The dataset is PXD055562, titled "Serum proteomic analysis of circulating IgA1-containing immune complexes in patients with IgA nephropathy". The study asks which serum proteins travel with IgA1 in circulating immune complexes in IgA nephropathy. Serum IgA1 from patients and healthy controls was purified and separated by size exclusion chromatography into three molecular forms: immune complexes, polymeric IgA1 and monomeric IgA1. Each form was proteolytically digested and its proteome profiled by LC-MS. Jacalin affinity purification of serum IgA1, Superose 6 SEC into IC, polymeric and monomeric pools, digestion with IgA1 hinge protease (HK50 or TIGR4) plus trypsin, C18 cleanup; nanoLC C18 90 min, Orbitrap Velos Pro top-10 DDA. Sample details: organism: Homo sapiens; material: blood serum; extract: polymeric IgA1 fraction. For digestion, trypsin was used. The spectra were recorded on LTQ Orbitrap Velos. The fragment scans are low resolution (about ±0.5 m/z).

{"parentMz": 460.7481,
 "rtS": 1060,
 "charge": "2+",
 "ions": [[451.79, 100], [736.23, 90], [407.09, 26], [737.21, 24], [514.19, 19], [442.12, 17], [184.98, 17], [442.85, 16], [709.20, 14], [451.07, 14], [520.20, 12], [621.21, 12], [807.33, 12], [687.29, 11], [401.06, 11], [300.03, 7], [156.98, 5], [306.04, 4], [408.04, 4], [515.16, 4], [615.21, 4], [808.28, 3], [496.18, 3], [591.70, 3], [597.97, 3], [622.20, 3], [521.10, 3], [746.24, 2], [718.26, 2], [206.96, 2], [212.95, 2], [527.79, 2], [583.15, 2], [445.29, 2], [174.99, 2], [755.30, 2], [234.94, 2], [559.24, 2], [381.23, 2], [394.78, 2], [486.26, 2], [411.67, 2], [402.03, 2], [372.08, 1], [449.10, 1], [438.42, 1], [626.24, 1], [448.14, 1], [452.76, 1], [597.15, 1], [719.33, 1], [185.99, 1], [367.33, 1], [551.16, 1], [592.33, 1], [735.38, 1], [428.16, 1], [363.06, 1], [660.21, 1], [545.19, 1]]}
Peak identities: 451.79 [parent-H2O^2], 736.23 [y6], 407.09 [y3], 737.21 [y6 M+1], 514.19 [b5], 184.98 [b2], 520.20 [y4], 621.21 [y5], 807.33 [y7], 401.06 [b4], 300.03 [b3], 306.04 [y2], 408.04 [y3 M+1], 515.16 [b5 M+1], 615.21 [b6], 808.28 [y7 M+1], 496.18 [b5-H2O], 622.20 [y5 M+1], 521.10 [y4 M+1], 746.24 [b7], 402.03 [b4 M+1]
Best hit: IADTLTMR (confidence 0.99)
PTMs: none; Chemical formula: C38H69N11O13S; Theoretical neutral mass: 919.4797 Da; Mass error: +2.1 ppm; Backbone bonds with an ion: 7 of 7; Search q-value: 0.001; Neutral mass: 919.482 Da; Cleavage: one end was not made by the enzyme